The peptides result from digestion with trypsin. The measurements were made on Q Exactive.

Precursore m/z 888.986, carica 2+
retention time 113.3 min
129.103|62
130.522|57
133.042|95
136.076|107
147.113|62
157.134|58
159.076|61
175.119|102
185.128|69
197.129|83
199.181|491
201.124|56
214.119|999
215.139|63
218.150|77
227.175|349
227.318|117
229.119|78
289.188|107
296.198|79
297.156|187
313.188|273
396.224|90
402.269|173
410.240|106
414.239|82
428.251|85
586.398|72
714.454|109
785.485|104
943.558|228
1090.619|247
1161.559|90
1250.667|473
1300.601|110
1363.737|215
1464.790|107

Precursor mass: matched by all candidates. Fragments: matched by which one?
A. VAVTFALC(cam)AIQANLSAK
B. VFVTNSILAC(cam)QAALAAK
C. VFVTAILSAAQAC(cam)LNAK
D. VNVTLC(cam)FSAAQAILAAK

Choice D (VNVTLC(cam)FSAAQAILAAK). Matching b and y ions: 2 for A, 4 for B, 2 for C and 15 for D.

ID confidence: 99%
Fragment assignments: 129.10 [y1-H2O], 133.04 [imm C(cam)], 147.11 [y1], 157.13 [AI-CO internal], 159.08 [SA internal], 185.13 [AI internal], 197.13 [TL-H2O internal], 199.18 [IL-CO internal], 201.12 [y2-NH3], 214.12 [b2], 215.14 [TL internal], 218.15 [y2], 227.18 [IL internal], 289.19 [y3], 313.19 [b3], 396.22 [b4-H2O], 402.27 [y4], 414.24 [b4], 428.25 [NVTL internal], 586.40 [y6], 714.45 [y7], 785.49 [y8], 943.56 [y10], 1090.62 [y11], 1250.67 [y12], 1363.74 [y13], 1464.79 [y14]